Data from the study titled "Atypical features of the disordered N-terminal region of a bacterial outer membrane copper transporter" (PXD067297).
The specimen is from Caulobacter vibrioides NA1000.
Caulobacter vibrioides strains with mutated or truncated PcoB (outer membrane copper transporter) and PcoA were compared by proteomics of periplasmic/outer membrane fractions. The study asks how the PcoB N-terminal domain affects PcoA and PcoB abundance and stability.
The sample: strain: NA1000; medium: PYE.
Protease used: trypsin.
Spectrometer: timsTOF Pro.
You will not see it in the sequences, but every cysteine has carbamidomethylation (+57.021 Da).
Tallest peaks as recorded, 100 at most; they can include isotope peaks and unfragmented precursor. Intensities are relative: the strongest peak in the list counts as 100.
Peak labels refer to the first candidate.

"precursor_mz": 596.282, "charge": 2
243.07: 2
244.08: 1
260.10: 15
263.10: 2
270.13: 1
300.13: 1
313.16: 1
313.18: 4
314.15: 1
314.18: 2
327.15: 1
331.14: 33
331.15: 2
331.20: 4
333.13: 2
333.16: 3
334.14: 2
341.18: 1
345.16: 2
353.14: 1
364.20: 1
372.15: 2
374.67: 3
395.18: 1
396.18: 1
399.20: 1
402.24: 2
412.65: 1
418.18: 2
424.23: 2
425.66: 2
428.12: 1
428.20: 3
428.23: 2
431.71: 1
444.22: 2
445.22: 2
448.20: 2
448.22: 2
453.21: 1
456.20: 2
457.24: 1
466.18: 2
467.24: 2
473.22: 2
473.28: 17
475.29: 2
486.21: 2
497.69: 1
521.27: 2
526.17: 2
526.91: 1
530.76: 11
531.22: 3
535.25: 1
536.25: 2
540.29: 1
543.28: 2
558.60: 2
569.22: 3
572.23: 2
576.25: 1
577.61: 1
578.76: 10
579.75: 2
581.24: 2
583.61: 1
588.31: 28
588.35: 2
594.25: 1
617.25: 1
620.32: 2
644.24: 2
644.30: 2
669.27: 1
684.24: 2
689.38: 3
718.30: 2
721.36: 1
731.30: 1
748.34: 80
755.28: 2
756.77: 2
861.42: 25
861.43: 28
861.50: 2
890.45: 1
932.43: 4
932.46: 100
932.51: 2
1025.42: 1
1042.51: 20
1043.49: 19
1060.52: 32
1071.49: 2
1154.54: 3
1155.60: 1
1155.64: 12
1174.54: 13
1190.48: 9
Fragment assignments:
331.20 y3
402.24 y4
473.28 y5
588.31 y6
748.34 y7
374.67 y7^2+
861.43 y8
932.46 y9
1060.52 y10
530.76 y10^2+
260.10 b2
331.14 b3
444.22 b4
314.18 y3-NH3
1042.51 y10-H2O
1043.49 y10-NH3
345.16 ALC internal
473.22 QALC internal
Match: MQALCDAAGVR
Confidence: 99%
Explained intensity: 66%
Cleavages seen: 8 of 10
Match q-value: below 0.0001
Organism: Caulobacter vibrioides
Measured neutral mass: 1190.549 Da
Stretches of unproven order: G9-R11